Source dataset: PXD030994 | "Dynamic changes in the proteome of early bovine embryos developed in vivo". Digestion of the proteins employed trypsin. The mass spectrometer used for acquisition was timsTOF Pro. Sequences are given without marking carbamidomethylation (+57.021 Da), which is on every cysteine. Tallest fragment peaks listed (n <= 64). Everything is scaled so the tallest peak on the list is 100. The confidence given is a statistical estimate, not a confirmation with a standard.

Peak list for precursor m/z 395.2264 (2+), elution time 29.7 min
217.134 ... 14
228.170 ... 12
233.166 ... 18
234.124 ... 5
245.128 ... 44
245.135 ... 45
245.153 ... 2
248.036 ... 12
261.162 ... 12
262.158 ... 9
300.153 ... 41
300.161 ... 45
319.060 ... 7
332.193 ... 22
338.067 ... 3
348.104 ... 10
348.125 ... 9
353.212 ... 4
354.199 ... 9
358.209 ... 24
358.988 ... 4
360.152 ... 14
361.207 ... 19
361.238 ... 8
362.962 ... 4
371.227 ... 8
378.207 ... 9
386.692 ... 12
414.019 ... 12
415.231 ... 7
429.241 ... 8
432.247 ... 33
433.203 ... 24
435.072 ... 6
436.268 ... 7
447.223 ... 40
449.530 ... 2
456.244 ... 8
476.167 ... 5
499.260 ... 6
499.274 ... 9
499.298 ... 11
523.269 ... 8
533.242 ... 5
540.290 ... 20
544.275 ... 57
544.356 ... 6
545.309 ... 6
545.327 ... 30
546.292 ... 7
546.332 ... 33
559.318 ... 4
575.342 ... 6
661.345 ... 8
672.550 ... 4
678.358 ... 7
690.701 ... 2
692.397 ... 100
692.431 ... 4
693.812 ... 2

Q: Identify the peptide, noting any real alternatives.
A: PFIADVK 95%

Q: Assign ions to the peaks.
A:
- y3, 361.207
- y4, 432.247
- y5, 545.327
- y6, 692.397
- b2, 245.128
- b3, 358.209
- b4, 429.241
- b5, 544.275
- y2-H2O, 228.170
- a2, 217.134
- int. IAD, 300.153
- int. FIA, 332.193
- int. FIAD, 447.223

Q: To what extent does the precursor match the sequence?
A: From the calculated m/z, 395.2289, an error of -6.3 ppm follows.

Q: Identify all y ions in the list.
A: y3, y4, y5 and y6.

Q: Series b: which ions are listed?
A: b2, b3, b4 and b5.